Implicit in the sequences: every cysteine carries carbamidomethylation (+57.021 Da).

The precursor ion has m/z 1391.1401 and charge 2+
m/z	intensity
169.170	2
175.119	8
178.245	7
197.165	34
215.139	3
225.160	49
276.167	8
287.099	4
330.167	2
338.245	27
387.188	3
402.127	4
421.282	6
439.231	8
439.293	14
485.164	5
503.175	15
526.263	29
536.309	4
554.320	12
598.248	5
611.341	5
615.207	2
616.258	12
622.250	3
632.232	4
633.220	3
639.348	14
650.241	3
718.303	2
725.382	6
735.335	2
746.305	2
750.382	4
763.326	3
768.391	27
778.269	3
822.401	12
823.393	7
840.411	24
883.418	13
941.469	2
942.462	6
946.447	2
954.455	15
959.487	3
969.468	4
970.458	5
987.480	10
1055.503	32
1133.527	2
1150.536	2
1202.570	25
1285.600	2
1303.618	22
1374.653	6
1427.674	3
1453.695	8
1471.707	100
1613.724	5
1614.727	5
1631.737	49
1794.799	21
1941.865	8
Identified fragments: y1+ +R (175.119); y2+ +T (276.167); y3+ +Y (439.231); y4+ +S (526.263); y5+ +I (639.348); y6+ +E (768.391); y7+ +D (883.418); y8+ +A (954.455); y9+ +T (1055.503); y10+ +F (1202.570); y11+ +T (1303.618); y12+ +A (1374.653); y13+ +P (1471.707); y14+ +C (1631.737); y15+ +Y (1794.799); y16+ +F (1941.865); b2+ +[Delta:H(2)C(2)]-VV (225.160); b3+ +L (338.245); b4+ +T (439.293); b5+ +D (554.320); b6+ +G (611.341); b7+ +N (725.382); b8+ +D (840.411); b9+ +F (987.480); b10+ +Y (1150.536); y6-H2O+ (750.382); y11-H2O+ (1285.600); y13-H2O+ (1453.695); y14-H2O+ (1613.724); y14-NH3+ (1614.727); b4-H2O+ (421.282); b5-H2O+ (536.309); b8-H2O+ (822.401); b8-NH3+ (823.393); b9-H2O+ (969.468); b9-NH3+ (970.458); b10-NH3+ (1133.527); a2+ (197.165); a9+ (959.487); int LT (215.139); int DGN (287.099); int LTD (330.167); int LTDG (387.188); int DGND (402.127)
What it could be:
1. [Delta:H(2)C(2)]-VVLTDGNDFYCPATFTADEISYTR	85%
2. other	15%
Bonds covered: 22 of 23 | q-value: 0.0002 | Neutral mass: 2780.266 Da

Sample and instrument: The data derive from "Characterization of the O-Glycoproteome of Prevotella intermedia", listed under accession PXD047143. The sample material stems from Prevotella intermedia ATCC 25611 = DSM 20706. Sample details: strain: ATCC 25611. Proteolytic enzyme: trypsin. Acquisition was done on Orbitrap Fusion Lumos.